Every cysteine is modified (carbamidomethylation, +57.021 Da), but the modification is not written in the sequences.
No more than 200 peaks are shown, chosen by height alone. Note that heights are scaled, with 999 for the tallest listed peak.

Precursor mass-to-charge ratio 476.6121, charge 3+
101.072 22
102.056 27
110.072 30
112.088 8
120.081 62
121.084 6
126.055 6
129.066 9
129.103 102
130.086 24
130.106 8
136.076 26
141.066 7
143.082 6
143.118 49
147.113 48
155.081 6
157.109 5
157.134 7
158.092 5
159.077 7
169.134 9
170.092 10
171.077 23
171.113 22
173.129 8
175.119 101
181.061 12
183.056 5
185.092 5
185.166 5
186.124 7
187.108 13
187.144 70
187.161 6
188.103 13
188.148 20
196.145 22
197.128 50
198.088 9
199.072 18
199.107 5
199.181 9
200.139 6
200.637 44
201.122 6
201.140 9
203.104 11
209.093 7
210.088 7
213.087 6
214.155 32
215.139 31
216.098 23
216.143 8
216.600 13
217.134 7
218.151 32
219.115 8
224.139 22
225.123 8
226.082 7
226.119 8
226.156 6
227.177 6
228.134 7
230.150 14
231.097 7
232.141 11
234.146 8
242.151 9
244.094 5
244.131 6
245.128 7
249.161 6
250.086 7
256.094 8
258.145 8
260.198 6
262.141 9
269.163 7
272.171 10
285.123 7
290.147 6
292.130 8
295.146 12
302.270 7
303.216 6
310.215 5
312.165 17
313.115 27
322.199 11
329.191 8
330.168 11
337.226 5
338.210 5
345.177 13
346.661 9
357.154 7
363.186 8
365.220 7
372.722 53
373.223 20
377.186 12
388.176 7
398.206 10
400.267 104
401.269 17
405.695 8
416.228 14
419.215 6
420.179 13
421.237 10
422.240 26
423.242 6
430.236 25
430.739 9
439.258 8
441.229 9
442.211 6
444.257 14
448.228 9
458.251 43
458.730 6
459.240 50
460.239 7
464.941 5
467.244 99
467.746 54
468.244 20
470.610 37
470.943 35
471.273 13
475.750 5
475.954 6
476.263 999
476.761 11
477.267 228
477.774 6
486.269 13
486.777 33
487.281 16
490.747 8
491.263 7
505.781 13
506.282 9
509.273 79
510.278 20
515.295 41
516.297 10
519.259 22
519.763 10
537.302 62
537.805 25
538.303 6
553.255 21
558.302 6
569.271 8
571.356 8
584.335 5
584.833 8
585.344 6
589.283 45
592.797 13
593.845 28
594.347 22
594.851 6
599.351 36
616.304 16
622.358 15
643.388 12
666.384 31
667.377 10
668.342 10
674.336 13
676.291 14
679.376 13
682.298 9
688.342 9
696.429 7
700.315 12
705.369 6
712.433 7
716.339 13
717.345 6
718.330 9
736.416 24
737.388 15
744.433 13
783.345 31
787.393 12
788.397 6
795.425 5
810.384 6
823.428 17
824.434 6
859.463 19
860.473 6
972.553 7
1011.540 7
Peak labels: 175.12 = y_1; 303.22 = y_2; 400.27 = y_3; 200.64 = y_3 2+; 515.30 = y_4; 643.39 = y_5; 322.20 = y_5 2+; 744.43 = y_6; 372.72 = y_6 2+; 859.46 = y_7; 430.24 = y_7 2+; 972.55 = y_8; 486.78 = y_8 2+; 537.30 = y_9 2+; 593.85 = y_10 2+; 242.15 = b_2; 157.11 = y_1-H2O; 158.09 = y_1-NH3; 584.83 = y_10-H2O 2+; 224.14 = b_2-H2O; 225.12 = b_2-NH3; 337.23 = b_3-H2O; 338.21 = b_3-NH3; 439.26 = b_4-NH3; 666.38 = b_6-H2O; 1011.54 = b_9-NH3; 505.78 = b_9-H2O 2+; 101.07 = a_1; 214.16 = a_2; 470.61 = precursor-H2O 3+; 330.17 = internal TLD; 345.18 = internal DTK; 112.09 = imm R-NH3; 201.14 = y_3 2+ M+1; 373.22 = y_6 2+ M+1; 401.27 = y_3 M+1; 430.74 = y_7 2+ M+1; 470.94 = precursor-H2O 3+ M+1; 471.27 = precursor-H2O 3+ M+2; 487.28 = y_8 2+ M+1; 506.28 = b_9-H2O 2+ M+1; 516.30 = y_4 M+1; 537.81 = y_9 2+ M+1; 538.30 = y_9 2+ M+2; 594.35 = y_10 2+ M+1; 594.85 = y_10 2+ M+2; 860.47 = y_7 M+1
Proposed peptide: QLLTLDTKDPKR, confident, 99%
PTMs: none
Molecular formula: C62H110N18O20
Precursor error: +0.1 ppm
Intensity explained: 22%
Backbone bonds with an ion: 10 of 11
Organism: Ectocarpus siliculosus
Precursor neutral mass: 1426.814 Da
Apparently also in the isolation window: QSGGLSGFAK/2 at m/z 476.25, with 147.11 = y_1; 216.10 = b_2; 218.15 = y_2; 365.22 = y_3; 422.24 = y_4; 509.27 = y_5; 622.36 = y_6; 679.38 = y_7; 823.43 = y_9

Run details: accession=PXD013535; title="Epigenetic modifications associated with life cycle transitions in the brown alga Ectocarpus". Organism(s): Ectocarpus siliculosus. The sample: strain: Ec32; material: histones from isolated nuclei; extract: acid-extracted histones, SDS-PAGE gel band, protease digest. enzyme=trypsin. Measured on Q Exactive HF-X (HCD).